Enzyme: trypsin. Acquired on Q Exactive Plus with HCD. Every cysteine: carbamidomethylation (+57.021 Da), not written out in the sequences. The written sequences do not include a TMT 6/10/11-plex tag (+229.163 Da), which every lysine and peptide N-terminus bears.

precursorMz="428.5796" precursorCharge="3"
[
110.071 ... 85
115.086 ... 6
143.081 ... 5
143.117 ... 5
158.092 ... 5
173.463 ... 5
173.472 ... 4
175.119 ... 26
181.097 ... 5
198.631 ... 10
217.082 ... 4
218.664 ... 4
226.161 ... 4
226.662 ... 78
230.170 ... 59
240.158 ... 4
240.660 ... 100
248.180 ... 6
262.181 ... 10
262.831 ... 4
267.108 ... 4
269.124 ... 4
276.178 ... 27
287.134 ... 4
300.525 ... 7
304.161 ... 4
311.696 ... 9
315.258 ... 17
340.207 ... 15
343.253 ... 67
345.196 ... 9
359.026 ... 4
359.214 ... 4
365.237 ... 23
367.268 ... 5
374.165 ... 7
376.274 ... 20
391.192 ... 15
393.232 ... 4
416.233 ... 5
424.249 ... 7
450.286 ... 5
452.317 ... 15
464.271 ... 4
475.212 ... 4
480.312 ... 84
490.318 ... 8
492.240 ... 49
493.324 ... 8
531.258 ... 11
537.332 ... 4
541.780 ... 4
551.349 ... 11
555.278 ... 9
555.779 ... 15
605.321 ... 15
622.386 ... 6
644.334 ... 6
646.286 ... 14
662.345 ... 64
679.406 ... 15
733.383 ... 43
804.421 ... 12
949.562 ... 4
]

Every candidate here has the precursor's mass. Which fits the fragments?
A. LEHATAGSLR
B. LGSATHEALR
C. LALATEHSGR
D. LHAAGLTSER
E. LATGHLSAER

Choose D, LHAAGLTSER. Totals of matched b and y ions: 2 for A, 2 for B, 2 for C, 17 for D and 3 for E.

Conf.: secure
Labelled peaks:
- y1, 175.119
- y2, 304.161
- y3, 391.192
- y4, 492.240
- y5, 605.321
- y6, 662.345
- y7, 733.383
- y8, 804.421
- b1, 343.253
- b2, 480.312
- b2++, 240.660
- b3, 551.349
- b3++, 276.178
- b4, 622.386
- b4++, 311.696
- b5, 679.406
- b5++, 340.207
- y1-NH3, 158.092
- y2-NH3, 287.134
- y3-NH3, 374.165
- y4-NH3, 475.212
- y6-H2O, 644.334
- a1, 315.258
- a2, 452.317
- int(AA-CO), 115.086
- int(AA), 143.081
- int(SE), 217.082
- immonium H, 110.071
- whole tag, 230.170